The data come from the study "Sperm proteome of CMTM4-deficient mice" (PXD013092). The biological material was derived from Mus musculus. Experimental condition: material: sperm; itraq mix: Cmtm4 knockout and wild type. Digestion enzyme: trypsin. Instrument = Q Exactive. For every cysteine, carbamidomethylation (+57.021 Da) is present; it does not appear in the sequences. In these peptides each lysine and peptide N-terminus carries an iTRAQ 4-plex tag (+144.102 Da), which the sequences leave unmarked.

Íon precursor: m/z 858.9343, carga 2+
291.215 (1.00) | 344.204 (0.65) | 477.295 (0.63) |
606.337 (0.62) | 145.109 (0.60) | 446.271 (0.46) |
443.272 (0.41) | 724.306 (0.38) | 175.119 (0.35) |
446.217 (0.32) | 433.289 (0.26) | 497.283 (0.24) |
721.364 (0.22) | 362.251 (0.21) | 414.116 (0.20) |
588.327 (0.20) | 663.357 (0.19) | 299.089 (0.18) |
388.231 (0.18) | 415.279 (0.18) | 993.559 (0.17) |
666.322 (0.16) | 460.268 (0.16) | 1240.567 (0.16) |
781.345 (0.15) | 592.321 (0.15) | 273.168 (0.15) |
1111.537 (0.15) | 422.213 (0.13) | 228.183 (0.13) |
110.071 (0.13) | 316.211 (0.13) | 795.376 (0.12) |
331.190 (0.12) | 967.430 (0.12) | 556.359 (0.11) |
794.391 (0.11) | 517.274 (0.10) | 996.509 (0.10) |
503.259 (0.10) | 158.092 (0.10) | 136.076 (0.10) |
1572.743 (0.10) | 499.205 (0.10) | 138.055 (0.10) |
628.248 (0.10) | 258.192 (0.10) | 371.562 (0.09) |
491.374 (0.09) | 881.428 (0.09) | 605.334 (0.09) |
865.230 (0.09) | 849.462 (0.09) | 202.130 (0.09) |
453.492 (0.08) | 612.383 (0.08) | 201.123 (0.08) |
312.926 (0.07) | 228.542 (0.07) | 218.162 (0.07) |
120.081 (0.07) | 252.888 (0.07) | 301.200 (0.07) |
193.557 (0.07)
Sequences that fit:
1) WDYDKN[Deamidated]EWK: 99%
Modifications: deamidation on N6; Monoisotopic mass: 1715.8521 Da; Intensity explained: 45%; Organism: Mus musculus; Measured neutral mass: 1715.854 Da; Stretches of unproven order: Y3-D4
Assigned peaks: 136.076 -> immonium Y, 145.109 -> cleaved tag, 291.215 -> y1+, 331.190 -> b1+, 446.217 -> b2+, 460.268 -> y2-NH3+, 477.295 -> y2+, 497.283 -> y5++, 503.259 -> internal DKN[Deamidated], 517.274 -> internal KN[Deamidated]E, 588.327 -> y3-H2O+, 606.337 -> y3+, 666.322 -> internal DYDK, 721.364 -> y4+, 724.306 -> b4+, 993.559 -> y5+, 996.509 -> b5+, 1111.537 -> b6+, 1240.567 -> b7+